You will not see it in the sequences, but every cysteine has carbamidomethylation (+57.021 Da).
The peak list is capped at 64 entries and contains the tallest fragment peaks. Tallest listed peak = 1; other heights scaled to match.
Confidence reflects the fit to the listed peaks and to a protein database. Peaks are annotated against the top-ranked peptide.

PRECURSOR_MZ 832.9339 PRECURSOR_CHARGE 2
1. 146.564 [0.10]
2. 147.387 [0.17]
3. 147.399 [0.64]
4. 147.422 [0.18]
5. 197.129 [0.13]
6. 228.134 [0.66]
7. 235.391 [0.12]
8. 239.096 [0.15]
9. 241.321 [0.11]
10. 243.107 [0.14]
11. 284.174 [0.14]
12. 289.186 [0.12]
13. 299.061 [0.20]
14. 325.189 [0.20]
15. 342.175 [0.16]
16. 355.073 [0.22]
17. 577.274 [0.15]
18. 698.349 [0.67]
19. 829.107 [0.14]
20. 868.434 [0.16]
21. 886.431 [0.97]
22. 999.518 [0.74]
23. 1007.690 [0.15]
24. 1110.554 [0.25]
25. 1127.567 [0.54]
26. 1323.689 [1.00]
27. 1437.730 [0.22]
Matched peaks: internal PV at 197.129 | b2 at 228.134 | internal QN at 243.107 | y2 at 284.174 | internal PVQ at 325.189 | b3 at 342.175 | y6 at 698.349 | y8 at 886.431 | y9 at 999.518 | y10-NH3 at 1110.554 | y10 at 1127.567 | y12 at 1323.689 | y13 at 1437.730
Rank 1: VQNPVQISTPTSEHK [99%]
PTMs: none; Calculated monoisotopic mass: 1663.8529 Da; Precursor mass error: +0.2 ppm; Cleavages seen: 7 of 14; Source protein: Protein mahjong isoform X1 (LOC113492348, A0A7E5VBG2); Position in protein: 923-937; Protein's organism: Trichoplusia ni; Precursor neutral mass: 1663.853 Da; Residues the ladder does not order: V1-Q2, P4-V5, S8-T9, P10-E13, H14-K15

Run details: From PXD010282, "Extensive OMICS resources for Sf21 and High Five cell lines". The study covers Spodoptera frugiperda and Trichoplusia ni. Experimental condition: strain: High Five; material: cells; extract: tryptic peptides, high pH reversed-phase prefractionated; method: MaxQuant Andromeda peak list, HCD FTMS. Protease for the digest: trypsin. Peaks come from MaxQuant's processed lists, in which most multiply charged fragments are given as 1+.